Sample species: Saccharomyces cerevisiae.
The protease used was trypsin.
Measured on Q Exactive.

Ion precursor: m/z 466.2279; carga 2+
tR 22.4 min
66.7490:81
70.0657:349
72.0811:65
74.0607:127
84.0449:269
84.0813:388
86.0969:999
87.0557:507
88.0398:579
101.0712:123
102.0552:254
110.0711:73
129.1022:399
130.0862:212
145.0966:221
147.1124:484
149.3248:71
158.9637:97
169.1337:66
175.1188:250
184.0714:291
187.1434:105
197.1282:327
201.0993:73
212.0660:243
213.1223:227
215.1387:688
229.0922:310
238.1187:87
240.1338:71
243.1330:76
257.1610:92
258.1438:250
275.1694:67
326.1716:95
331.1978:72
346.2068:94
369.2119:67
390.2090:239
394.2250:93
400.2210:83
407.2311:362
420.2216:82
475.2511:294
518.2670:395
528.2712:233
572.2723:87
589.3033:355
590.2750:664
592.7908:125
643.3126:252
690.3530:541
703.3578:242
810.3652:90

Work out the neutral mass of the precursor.
By the relation M = (m/z − 1.00728) × 2, M is 930.441 Da.

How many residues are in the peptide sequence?
It has 8 residues.

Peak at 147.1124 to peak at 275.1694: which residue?
Between the peaks lies a gap of 128.0570, matching glutamine (Q), for which the residue mass is 128.0586.

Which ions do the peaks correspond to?
147.1124 [y1+]; 275.1694 [y2+]; 346.2068 [y3+]; 475.2511 [y4+]; 590.2750 [y5+]; 703.3578 [y6+]; 229.0922 [b2+]; 129.1022 [y1-H2O+]; 130.0862 [y1-NH3+]; 257.1610 [y2-H2O+]; 258.1438 [y2-NH3+]; 212.0660 [b2-NH3+]; 87.0557 [a1+]; 201.0993 [a2+]; 84.0449 [imm E-H2O]; 84.0813 [imm K-NH3]; 86.0969 [imm L/I]; 88.0398 [imm D]; 101.0712 [imm Q]; 102.0552 [imm E]

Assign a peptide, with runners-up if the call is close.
{"NNLDEAQK": 0.99}

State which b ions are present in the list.
b2.

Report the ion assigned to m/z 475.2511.
m/z 475.2511 is identified as y4+, representing the last 4 residues (EAQK), charge 1+.

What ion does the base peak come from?
m/z 86.0969 corresponds to imm L/I, i.e. the immonium ion of leucine or isoleucine.